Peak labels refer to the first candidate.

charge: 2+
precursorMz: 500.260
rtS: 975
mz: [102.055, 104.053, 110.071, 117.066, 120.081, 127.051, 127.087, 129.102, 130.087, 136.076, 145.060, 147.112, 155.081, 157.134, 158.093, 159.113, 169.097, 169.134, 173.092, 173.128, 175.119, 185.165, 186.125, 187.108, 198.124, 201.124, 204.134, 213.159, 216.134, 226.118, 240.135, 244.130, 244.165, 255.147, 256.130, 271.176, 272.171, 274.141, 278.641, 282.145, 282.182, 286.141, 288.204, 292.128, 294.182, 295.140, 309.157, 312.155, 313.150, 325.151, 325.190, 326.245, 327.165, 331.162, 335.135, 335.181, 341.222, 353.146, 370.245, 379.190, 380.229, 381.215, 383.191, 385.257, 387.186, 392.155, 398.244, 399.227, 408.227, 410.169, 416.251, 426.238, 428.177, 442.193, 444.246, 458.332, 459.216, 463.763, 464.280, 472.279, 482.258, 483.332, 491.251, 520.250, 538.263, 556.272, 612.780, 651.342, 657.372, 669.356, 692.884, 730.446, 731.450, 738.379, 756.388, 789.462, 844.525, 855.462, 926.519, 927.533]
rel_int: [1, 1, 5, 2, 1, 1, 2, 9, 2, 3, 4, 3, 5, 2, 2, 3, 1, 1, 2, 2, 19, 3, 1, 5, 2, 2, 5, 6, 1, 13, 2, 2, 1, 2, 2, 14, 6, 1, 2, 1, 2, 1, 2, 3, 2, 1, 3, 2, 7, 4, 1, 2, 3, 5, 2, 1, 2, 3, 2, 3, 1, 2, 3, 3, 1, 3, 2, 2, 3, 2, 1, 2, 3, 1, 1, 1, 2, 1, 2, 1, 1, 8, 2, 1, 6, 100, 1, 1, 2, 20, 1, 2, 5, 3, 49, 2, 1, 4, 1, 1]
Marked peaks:
  117.066 a2
  127.051 b2-H2O
  129.102 y1-H2O
  130.087 y1-NH3
  145.060 b2
  147.112 y1
  173.128 int(SL-CO)
  186.125 y2-H2O
  187.108 y2-NH3
  201.124 int(SL)
  204.134 y2
  216.134 a3
  226.118 b3-H2O
  244.130 b3
  256.130 int(SVS-H2O)
  274.141 int(SVS)
  278.641 y6^2+
  313.150 b4-H2O
  331.162 b4
  335.181 y7^2+
  353.146 int(PN[Ammonia-loss]GT)
  410.169 int(PN[Ammonia-loss]GTG)
  416.251 a5
  426.238 b5-H2O
  442.193 y5-NH3
  444.246 b5
  459.216 y5
  491.251 parent-H2O^2+
  538.263 y6-H2O
  556.272 y6
  651.342 y7-H2O
  669.356 y7
  738.379 y8-H2O
  756.388 y8
  855.462 y9
Assignment: GSVSLPN[Ammonia-loss]GTGK
Confidence: 0.65
Observed mass: 998.505 Da

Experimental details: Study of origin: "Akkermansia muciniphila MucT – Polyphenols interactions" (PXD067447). Sample species: Akkermansia muciniphila ATCC BAA-835. Sample conditions: strain: MucT (ATCC BAA-835); material: cells; medium: basal medium; treatment: vehicle control; time: 21 h. Digestion was done with trypsin. Which instrument and fragmentation? Orbitrap Exploris 480 and HCD.